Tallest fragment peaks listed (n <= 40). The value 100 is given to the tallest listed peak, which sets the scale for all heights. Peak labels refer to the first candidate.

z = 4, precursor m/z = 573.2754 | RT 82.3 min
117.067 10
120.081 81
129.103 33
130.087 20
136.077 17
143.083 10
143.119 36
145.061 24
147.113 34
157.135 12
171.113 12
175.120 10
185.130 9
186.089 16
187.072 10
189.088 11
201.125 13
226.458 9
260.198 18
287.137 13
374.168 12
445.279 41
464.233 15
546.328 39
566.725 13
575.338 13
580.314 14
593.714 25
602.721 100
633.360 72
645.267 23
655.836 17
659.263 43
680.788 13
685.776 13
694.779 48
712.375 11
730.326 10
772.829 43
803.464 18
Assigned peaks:
- a2, 117.067
- immonium F, 120.081
- y1-H2O, 129.103
- y1-NH3, 130.087
- b2, 145.061
- y1, 147.113
- y2, 260.198
- internal TGQ, 287.137
- internal STGQ, 374.168
- y4, 445.279
- y5, 546.328
- y6, 633.360
- y13^2+, 655.836
- y14^2+, 712.375
- y8, 803.464
Candidates, best first:
#1 SGETEDTFIADLAVGLSTGQIK and a calcium ion in place of two protons (+37.947 Da), position not fixed by the fragments | 0.40
Measured neutral mass: 2289.072 Da

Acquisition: Cleaved with trypsin. Fragmentation: HCD.